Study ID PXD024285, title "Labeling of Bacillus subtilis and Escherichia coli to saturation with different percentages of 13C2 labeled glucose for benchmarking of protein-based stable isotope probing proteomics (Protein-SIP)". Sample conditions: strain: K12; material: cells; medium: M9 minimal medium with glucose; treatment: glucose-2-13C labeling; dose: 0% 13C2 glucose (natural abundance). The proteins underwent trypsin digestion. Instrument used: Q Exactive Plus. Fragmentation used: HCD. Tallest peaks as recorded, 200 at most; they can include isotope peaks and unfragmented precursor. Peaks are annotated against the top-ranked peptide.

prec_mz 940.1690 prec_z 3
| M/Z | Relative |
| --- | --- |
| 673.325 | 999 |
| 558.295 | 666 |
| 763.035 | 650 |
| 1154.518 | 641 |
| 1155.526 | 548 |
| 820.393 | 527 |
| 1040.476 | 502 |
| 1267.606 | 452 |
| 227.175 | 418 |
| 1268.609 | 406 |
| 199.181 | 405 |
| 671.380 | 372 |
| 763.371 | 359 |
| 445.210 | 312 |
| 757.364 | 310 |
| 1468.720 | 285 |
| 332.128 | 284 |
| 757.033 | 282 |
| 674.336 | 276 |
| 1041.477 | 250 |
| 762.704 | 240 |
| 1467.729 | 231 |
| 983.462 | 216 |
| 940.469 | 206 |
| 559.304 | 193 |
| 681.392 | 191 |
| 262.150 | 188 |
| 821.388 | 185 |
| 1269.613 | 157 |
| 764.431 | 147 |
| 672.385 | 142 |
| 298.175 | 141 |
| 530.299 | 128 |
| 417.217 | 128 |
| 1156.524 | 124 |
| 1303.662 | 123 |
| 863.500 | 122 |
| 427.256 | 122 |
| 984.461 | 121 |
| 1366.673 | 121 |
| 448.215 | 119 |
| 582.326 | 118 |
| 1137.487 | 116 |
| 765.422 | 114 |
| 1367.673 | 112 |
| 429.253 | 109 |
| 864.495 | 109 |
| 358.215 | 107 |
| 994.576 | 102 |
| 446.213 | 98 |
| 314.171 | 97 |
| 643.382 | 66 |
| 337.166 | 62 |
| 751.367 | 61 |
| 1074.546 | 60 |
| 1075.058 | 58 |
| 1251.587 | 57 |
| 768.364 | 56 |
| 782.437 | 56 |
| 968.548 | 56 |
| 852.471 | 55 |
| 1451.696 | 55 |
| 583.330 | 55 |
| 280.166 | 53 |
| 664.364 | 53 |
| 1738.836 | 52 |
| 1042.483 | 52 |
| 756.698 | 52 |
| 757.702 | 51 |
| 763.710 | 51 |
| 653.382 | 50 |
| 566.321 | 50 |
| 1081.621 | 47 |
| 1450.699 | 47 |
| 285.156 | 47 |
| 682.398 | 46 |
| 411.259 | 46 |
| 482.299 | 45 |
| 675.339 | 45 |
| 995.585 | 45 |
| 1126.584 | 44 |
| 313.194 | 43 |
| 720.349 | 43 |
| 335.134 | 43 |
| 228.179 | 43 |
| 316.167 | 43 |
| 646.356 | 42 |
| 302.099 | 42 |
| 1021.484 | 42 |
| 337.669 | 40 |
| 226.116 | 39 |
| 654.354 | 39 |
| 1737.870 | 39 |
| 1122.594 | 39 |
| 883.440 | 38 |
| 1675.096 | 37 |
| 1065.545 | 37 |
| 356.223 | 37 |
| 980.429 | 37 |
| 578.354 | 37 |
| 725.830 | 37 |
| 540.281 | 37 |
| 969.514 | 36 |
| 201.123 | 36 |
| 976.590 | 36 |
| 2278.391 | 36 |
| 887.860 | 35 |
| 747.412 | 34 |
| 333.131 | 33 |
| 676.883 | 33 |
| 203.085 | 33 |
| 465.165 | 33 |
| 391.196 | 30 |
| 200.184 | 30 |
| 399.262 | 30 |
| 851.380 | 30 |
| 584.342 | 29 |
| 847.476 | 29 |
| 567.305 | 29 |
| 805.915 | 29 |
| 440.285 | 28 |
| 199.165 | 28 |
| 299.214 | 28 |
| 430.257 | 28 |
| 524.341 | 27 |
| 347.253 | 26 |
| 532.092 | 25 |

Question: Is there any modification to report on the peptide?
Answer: Nope.

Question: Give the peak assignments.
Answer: 262.15 y2, 391.20 y3, 448.22 y4, 673.33 y6, 337.17 y6++, 820.39 y7, 983.46 y8, 1040.48 y9, 1154.52 y10, 1267.61 y11, 1366.67 y12, 1467.73 y13, 1737.87 y16, 1074.55 y20++, 227.18 b2, 358.22 b3, 429.25 b4, 558.30 b5, 671.38 b6, 968.55 b9, 1081.62 b10, 1137.49 y10-NH3, 1450.70 y13-NH3, 1065.55 y20-H2O++, 1122.59 y21-NH3++, 540.28 b5-H2O, 199.18 a2, 530.30 a5, 643.38 a6, 201.12 int SL, 203.09 int MA, 226.12 int PQ, 280.17 int IPS-H2O, 285.16 int LGN, 298.18 int IPS, 314.17 int AEI, 316.17 int IMA, 332.13 int MAE, 335.13 int NGY, 411.26 int IPSL, 445.21 int IMAE, 582.33 int PSLLGN, 200.18 a2 iso1, 228.18 b2 iso1, 333.13 int MAE iso1, 337.67 y6++ iso1, 430.26 b4 iso1, 446.21 int IMAE iso1, 559.30 b5 iso1, 583.33 int PSLLGN iso1, 672.39 b6 iso1, 984.46 y8 iso1, 1041.48 y9 iso1, 1042.48 y9 iso2, 1155.53 y10 iso1, 1156.52 y10 iso2, 1268.61 y11 iso1, 1269.61 y11 iso2, 1367.67 y12 iso1, 1451.70 y13-NH3 iso1, 1468.72 y13 iso1

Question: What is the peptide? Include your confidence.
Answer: IIMAEIPSLLGNVTVINGYFPQGESR (99%)

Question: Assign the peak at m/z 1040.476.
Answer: What appears at m/z 1040.476 is y9, namely the last 9 residues (GYFPQGESR), charge 1+.

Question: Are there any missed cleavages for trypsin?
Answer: No.

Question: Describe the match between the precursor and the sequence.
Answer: Calculation gives m/z 940.1651, hence an error of +4.1 ppm.

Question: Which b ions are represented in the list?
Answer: b2, b3, b4, b5, b6, b9 and b10.